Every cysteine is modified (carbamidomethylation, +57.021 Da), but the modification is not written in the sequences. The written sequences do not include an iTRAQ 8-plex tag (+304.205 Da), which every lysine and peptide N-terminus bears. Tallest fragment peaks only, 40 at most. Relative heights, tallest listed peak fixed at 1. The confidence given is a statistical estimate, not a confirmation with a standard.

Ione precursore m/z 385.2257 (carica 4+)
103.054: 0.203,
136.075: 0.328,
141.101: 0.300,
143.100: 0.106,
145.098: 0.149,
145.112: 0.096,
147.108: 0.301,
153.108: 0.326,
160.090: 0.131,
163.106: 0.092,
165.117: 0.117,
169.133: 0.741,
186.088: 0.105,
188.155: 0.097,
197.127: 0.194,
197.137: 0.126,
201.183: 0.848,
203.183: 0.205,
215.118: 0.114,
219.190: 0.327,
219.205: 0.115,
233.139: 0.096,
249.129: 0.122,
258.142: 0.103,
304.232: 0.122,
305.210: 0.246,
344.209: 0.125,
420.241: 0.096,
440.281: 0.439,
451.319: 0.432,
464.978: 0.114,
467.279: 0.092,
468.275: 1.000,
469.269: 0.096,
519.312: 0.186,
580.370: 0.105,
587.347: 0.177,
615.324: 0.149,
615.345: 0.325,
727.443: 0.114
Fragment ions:
* 451.319 = y1+
* 580.370 = y2+
* 727.443 = y3+
* 468.275 = b1+
* 615.345 = b2+
* 440.281 = a1+
* 587.347 = a2+
* 136.075 = imm Y
Possible sequences:
  YFPVFEK [0.99]
Molecular formula: C62[13C]14H112N14[15N]2O17; Share of listed intensity explained: 32%; Cleavages seen: 5 of 6; Organism: Mus musculus; Order taken from the database: P3-V4

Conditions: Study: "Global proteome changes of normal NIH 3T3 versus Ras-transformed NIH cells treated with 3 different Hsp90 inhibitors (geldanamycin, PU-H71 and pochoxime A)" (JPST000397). Material from Mus musculus was analysed. Experimental condition: material: cultured fibroblast cells; time: 24 h treatment; medium: DMEM with 10% fetal bovine serum; mixed in run: normal NIH-3T3 and Ras-transformed NIH-3T3 cells treated with vehicle (DMSO), geldanamycin, PU-H71 or pochoxime A. The proteins were cleaved with trypsin. The peptides were measured on TripleTOF 5600.